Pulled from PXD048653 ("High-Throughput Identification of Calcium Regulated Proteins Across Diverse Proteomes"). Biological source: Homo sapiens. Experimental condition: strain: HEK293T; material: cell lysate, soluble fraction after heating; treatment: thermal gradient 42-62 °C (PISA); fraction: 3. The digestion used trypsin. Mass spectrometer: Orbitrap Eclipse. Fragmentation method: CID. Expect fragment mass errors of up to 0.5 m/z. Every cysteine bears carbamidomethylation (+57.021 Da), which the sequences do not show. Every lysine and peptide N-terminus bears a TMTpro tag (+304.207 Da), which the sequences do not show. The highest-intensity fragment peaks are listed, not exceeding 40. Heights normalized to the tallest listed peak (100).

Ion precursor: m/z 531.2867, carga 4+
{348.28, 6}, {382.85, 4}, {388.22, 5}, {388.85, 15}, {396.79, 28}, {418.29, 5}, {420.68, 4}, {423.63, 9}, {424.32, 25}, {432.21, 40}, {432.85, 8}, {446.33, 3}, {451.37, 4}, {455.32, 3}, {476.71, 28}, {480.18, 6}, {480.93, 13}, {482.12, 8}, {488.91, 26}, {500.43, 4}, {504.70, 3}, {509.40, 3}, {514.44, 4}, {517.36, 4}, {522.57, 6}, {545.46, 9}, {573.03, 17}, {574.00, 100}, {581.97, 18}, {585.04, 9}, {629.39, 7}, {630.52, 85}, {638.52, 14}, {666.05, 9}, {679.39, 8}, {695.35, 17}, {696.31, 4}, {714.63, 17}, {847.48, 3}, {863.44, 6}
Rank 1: EM[+15.9949]NPALGIDCLHK (99%)
Formula: C79[13C]14H154N20[15N]4O27S2
Monoisotopic mass: 2121.1208 Da
Mass error: -1.5 ppm
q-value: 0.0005
Source protein: T-complex protein 1 subunit epsilon (CCT5, P48643)
Protein positions: 484-496
Species: Homo sapiens
Observed mass: 2121.118 Da
Peaks accounted for: 574.00 = y7++ or b8++; 630.52 = y8++; 432.21 = b5++; 476.71 = y10+++; 488.91 = b6++ or y5++; 695.35 = b3; 714.63 = y10++; 545.46 = y6++; 666.05 = y9++; 863.44 = b5; 517.36 = b7++; 696.31 = b3 M+1; 451.37 = y1